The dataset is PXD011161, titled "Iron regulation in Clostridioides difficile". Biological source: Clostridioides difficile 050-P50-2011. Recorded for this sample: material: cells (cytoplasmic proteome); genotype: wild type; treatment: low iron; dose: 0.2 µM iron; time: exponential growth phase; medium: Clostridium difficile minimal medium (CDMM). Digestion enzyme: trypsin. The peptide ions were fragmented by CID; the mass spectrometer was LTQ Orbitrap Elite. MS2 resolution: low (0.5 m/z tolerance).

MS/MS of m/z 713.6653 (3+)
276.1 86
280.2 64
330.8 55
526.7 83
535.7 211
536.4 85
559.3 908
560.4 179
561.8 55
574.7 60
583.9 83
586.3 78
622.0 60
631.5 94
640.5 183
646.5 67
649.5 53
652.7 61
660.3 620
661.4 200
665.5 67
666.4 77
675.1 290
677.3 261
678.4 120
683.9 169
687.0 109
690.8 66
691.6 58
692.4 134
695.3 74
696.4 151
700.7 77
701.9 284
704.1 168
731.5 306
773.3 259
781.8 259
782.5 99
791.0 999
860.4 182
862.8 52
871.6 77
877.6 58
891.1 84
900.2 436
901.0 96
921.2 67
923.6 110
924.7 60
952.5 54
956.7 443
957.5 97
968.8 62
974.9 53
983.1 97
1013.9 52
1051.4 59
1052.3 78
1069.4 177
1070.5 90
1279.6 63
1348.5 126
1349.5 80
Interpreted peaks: 276.1 = y2 +TR, 559.3 = y5 +PAD, 280.2 = y5++, 660.3 = y6 +T, 330.8 = y6++, 773.3 = y7 +I, 860.4 = y8 +S, 586.3 = y11++ +TPL, 1013.9 = y18++, 1069.4 = b9, 583.9 = b10++ +P, 1279.6 = b11 +L, 640.5 = b11++, 683.9 = b12++ +S, 791.0 = b14++ +IT, 983.1 = b18++, 1051.4 = b9-H2O, 574.7 = b10-H2O++, 631.5 = b11-H2O++, 731.5 = b13-H2O++, 781.8 = b14-H2O++, 923.6 = b17-H2O++, 535.7 = b9++ or y10++, 560.4 = y5 13C, 661.4 = y6 13C, 1070.5 = b9 13C
ID: IAEDYM(+15.99)DNTPLSITPADTR, probability 99%
Elemental formula: C90H143N23O35S
Theoretical neutral mass: 2137.9838 Da
Matched intensity: 56%
Backbone bonds with an ion: 10 of 18
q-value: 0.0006
From protein: UPF0597 protein CD630_32320 (CD630_32320, Q17ZX7)
Taxon: Clostridioides difficile
Neutral mass: 2137.974 Da